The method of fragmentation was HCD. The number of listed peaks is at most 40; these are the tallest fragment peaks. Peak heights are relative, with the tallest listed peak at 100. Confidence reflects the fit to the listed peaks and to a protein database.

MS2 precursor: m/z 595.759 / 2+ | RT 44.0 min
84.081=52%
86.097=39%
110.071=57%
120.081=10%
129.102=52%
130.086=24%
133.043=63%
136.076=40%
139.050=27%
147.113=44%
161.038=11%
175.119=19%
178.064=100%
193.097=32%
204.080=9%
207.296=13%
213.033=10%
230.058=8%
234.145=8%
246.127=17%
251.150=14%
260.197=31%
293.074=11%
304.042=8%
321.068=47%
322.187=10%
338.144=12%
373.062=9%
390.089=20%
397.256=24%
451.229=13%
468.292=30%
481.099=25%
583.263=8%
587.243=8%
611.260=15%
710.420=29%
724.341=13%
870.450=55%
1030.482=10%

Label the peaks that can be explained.
84.081 imm(K-NH3); 86.097 imm(L/I); 110.071 imm(H); 129.102 y1-H2O; 130.086 y1-NH3; 133.043 a1; 147.113 y1; 251.150 internal HL; 260.197 y2; 293.074 a2; 321.068 b2; 322.187 internal AHL; 338.144 internal EAH; 397.256 y3; 451.229 internal IEAH; 468.292 y4; 481.099 b3; 587.243 precursor-NH3^2+; 710.420 y6; 870.450 y7; 1030.482 y8

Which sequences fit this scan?
C(+57.02)C(+57.02)C(+57.02)IEAHLK
Posterior probability: 0.99
Next best: none

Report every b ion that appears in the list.
b2 and b3.

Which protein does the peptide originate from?
Plectin (PLEC, Q15149), residues 848 to 856.

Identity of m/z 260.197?
m/z 260.197 corresponds to y2, i.e. the last 2 residues (LK), charge 1+.

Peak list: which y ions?
y1, y2, y3, y4, y6, y7 and y8.